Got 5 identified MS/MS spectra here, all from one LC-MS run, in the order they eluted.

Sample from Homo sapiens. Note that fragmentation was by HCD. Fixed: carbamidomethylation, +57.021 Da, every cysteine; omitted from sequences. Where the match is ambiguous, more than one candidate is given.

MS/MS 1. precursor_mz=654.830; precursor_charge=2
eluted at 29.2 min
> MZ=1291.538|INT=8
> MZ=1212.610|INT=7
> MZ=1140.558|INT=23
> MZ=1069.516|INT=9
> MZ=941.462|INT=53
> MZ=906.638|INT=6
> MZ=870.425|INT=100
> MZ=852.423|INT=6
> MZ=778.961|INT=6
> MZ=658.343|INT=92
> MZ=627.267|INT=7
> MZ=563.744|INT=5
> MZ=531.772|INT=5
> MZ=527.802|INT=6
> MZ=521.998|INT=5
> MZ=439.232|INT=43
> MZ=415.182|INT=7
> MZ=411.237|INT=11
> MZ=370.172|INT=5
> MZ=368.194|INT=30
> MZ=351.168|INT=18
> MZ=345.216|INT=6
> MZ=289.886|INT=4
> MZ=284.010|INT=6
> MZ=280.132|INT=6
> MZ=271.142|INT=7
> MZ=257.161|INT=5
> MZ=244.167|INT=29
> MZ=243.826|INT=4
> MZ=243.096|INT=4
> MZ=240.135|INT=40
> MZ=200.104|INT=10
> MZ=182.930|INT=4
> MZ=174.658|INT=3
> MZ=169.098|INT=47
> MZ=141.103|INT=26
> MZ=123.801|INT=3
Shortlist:
#1 PAAQAPDPSETPK | 99%
Peak annotations: 870.425 = y8; 658.343 = y6; 941.462 = y9; 169.098 = b2; 439.232 = b5; 240.135 = b3; 368.194 = b4; 244.167 = y2; 141.103 = a2; 1140.558 = y11; 351.168 = b4-NH3; 411.237 = a5; 200.104 = int(AQ); 1069.516 = y10; 415.182 = int(PSET); 271.142 = int(AAQ); 627.267 = int(PDPSET); 345.216 = y3

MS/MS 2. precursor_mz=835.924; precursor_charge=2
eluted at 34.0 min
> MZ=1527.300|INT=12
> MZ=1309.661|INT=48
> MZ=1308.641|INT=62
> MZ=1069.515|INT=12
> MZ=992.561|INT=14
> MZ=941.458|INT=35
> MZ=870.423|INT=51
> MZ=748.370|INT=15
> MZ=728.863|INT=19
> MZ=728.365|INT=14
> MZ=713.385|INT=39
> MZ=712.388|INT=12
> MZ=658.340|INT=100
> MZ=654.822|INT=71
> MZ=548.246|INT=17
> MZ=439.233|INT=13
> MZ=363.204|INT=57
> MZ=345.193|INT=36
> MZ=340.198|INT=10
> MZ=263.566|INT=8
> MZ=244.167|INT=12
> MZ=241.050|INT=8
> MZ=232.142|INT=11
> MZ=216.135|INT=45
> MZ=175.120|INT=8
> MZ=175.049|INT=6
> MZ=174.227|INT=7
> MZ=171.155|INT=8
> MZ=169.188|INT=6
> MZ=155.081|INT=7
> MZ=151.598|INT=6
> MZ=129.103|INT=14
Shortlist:
#1 SKFPAAQAPDPSETPK | 90%
Peak annotations: 658.340 = y6; 654.822 = y13++; 1308.641 = y13; 363.204 = b3; 870.423 = y8; 216.135 = b2; 345.193 = b3-H2O; 941.458 = y9; 728.863 = y14++ 13C; 728.365 = y14++; 129.103 = y1-H2O; 439.233 = int(PAAQA); 712.388 = b7-H2O; 1069.515 = y10; 244.167 = y2

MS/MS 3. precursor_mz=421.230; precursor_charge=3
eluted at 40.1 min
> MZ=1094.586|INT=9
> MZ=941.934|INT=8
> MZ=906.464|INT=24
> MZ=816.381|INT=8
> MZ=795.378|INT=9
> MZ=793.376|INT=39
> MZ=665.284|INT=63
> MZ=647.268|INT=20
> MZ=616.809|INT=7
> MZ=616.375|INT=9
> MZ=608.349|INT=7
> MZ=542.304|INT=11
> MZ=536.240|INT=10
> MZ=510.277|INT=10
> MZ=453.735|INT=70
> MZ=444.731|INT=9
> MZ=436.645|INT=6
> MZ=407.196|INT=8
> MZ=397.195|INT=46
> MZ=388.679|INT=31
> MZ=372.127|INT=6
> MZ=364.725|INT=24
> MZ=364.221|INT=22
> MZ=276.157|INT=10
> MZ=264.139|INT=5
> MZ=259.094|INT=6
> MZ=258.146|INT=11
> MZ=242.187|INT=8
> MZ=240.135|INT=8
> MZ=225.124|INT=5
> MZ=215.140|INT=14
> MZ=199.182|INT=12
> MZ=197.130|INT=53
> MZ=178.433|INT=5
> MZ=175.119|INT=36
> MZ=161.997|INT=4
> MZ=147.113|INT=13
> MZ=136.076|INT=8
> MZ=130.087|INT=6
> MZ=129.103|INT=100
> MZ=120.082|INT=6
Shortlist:
#1 Q(+0.98)LILKEEMEK | 99%
Peak annotations: 129.103 = y1-H2O; 453.735 = y7++; 665.284 = y5; 397.195 = y6++; 793.376 = y6; 388.679 = y6-NH3++; 906.464 = y7; 647.268 = y5-H2O; 215.140 = a2; 147.113 = y1; 258.146 = y2-H2O; 510.277 = y8++; 276.157 = y2; 536.240 = y4; 444.731 = y7-H2O++; 407.196 = y3; 242.187 = int(LK); 259.094 = int(EE); 130.087 = y1-NH3; 225.124 = b2-H2O

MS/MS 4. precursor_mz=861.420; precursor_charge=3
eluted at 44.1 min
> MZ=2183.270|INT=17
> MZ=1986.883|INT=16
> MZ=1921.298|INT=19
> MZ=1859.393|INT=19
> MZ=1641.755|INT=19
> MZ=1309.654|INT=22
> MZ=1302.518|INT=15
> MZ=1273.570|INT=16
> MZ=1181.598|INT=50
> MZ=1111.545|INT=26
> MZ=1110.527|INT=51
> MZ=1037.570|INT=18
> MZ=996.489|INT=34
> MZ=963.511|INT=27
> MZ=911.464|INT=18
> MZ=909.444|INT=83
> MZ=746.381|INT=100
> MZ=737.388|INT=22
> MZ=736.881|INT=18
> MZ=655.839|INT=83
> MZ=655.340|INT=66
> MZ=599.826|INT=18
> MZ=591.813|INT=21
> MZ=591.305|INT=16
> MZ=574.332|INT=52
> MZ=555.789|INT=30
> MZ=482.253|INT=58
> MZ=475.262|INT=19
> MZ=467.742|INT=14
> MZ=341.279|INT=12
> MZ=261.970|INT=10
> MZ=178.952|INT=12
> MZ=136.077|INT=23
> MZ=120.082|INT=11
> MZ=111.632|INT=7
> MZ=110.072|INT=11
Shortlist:
#1 GLHRPVSTDFAQYNSYGDVSGGVR | 90%
Peak annotations: 746.381 = y8; 655.839 = b12++ 13C; 909.444 = y9; 655.340 = b12++; 482.253 = b9++; 574.332 = y6; 1110.527 = y11; 1181.598 = b11; 996.489 = y10; 555.789 = b10++; 963.511 = b9; 136.077 = Y immonium; 1309.654 = b12; 737.388 = b13++ 13C; 475.262 = y5; 736.881 = b13++; 1273.570 = y12; 591.305 = b11++; 110.072 = H immonium; 120.082 = F immonium

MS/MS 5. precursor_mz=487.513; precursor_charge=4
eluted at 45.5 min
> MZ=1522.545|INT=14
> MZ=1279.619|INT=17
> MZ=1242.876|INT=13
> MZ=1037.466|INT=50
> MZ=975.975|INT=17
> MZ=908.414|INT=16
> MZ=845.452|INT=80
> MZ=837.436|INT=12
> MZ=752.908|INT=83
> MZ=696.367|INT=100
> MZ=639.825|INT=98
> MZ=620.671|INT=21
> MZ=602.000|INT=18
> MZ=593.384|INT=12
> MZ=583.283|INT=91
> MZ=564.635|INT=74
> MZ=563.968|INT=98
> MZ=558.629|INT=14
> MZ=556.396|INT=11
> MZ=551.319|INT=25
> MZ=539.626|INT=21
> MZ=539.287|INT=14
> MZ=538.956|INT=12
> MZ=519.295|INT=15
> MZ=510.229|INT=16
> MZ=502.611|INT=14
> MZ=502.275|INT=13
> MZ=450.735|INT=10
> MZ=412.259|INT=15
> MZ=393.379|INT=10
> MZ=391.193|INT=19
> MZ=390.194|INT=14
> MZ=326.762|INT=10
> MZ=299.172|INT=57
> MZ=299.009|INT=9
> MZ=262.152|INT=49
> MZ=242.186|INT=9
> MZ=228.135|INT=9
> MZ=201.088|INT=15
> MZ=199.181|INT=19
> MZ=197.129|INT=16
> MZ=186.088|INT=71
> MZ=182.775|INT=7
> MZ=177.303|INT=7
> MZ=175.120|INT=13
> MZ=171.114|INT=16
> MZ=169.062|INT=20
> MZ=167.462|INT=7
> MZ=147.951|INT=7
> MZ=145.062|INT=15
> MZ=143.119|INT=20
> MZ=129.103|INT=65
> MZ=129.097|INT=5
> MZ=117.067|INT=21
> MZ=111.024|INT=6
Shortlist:
#1 SGLGQLILKEEMEKESR | 99%
Peak annotations: 696.367 = y11++; 563.968 = y14+++; 639.825 = y10++; 583.283 = y9++; 752.908 = y12++; 845.452 = y14++; 186.088 = int(GQ); 299.172 = int(LGQ); 1037.466 = y8; 262.152 = y2; 117.067 = a2; 620.671 = y16+++; 143.119 = int(GL-CO); 391.193 = y3; 908.414 = y7; 510.229 = y8-H2O++; 171.114 = int(GL); 412.259 = int(LGQL); 519.295 = y4; 145.062 = b2; 390.194 = y6++; 539.287 = b6-NH3; 502.611 = y12+++ 13C; 502.275 = y12+++; 175.120 = y1; 242.186 = int(LK); 228.135 = int(GLG)